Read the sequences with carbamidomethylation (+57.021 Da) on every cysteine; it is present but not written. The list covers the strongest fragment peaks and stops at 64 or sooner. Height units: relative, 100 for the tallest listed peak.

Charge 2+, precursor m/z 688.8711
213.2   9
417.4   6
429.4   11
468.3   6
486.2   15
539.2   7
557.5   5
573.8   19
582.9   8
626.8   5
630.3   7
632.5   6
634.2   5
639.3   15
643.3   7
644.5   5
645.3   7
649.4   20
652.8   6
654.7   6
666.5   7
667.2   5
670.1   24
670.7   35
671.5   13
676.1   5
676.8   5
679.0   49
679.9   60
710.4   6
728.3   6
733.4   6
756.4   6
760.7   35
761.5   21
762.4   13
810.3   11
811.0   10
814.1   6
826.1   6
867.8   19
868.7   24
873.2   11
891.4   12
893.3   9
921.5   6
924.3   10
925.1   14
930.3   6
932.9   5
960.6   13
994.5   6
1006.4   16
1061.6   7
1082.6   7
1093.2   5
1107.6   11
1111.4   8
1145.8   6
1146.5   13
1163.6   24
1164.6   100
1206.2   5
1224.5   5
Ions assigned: 213.2 (b2); 429.4 (y3); 486.2 (b5 or y4); 573.8 (y10-H2O^2+); 582.9 (y10^2+); 639.3 (y11^2+); 649.4 (y5); 679.9 (precursor-H2O^2+); 710.4 (b7-H2O); 728.3 (b7); 762.4 (y6); 891.4 (y7 or b8); 930.3 (b9-H2O); 1006.4 (y8); 1107.6 (y9); 1111.4 (b10); 1146.5 (y10-H2O); 1164.6 (y10); 1224.5 (b11)
Match: VLGTDELYGYLK[Label:13C(6)] (confidence 0.99)
Mods: a heavy SILAC label on K12; Formula: C58[13C]6H99N13O20; Monoisotopic mass: 1375.7331 Da; Error: -3.9 ppm; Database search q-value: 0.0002; Neutral mass: 1375.728 Da

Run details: This sample is of Mus musculus origin. The sample: strain: TtT/GF; material: cultured cells; silac mix: vehicle (light) and TGFβ (heavy); fraction: fraction 3. Proteolytic enzyme: trypsin. Instrument of acquisition: LTQ Orbitrap. Fragment tolerance: 0.5 m/z.